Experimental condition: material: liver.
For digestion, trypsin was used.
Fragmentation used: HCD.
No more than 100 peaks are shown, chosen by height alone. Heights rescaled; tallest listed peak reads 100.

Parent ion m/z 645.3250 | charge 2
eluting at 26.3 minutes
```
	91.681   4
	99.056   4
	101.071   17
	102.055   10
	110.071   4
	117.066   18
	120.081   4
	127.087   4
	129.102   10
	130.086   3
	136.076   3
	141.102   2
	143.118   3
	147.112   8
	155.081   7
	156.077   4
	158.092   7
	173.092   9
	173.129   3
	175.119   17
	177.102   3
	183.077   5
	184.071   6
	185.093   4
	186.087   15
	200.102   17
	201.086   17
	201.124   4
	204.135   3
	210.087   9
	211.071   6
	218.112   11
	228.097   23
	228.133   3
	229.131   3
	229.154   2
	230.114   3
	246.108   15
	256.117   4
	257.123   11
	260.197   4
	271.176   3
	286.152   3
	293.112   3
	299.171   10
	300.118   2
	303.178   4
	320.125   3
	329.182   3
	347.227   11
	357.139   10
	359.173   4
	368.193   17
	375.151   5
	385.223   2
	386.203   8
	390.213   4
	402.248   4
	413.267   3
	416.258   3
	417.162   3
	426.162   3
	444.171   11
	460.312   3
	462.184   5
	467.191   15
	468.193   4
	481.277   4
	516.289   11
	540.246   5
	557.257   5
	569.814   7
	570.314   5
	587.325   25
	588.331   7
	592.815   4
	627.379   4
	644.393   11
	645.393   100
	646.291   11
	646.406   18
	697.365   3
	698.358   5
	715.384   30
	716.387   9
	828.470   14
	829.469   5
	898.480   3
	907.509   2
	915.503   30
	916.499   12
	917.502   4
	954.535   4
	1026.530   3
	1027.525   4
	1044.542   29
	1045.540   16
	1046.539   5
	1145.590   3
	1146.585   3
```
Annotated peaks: 101.07 -> Q immonium, 102.06 -> E immonium, 117.07 -> a1, 158.09 -> y1-NH3, 173.13 -> internal SL-CO, 175.12 -> y1, 186.09 -> internal AN, 200.10 -> internal QA, 201.12 -> internal SL, 218.11 -> a2, 228.10 -> b2-H2O, 228.13 -> internal VQ, 246.11 -> b2, 286.15 -> y2-NH3, 303.18 -> y2, 329.18 -> internal SLQ, 357.14 -> b3-H2O, 375.15 -> b3, 385.22 -> y3-NH3, 402.25 -> y3, 444.17 -> b4-H2O, 462.18 -> b4, 516.29 -> y4, 557.26 -> b5-H2O, 587.33 -> y5, 588.33 -> y5 M+1, 698.36 -> y6-NH3, 715.38 -> y6, 716.39 -> y6 M+1, 828.47 -> y7, 829.47 -> y7 M+1, 898.48 -> y8-NH3, 915.50 -> y8, 916.50 -> y8 M+1, 917.50 -> y8 M+2, 1026.53 -> y9-H2O, 1027.53 -> y9-NH3, 1044.54 -> y9, 1045.54 -> y9 M+1, 1046.54 -> y9 M+2, 1145.59 -> y10, 1146.59 -> y10 M+1
Peptide: [Carbamidomethyl]-STESLQANVQR
Certainty: highly likely, 90%
Chemical formula: C51H88N18O21
Precursor mass error: -1.3 ppm
Bond coverage: 10 of 10
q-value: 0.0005
Neutral mass: 1288.635 Da
Residues the ladder does not order: none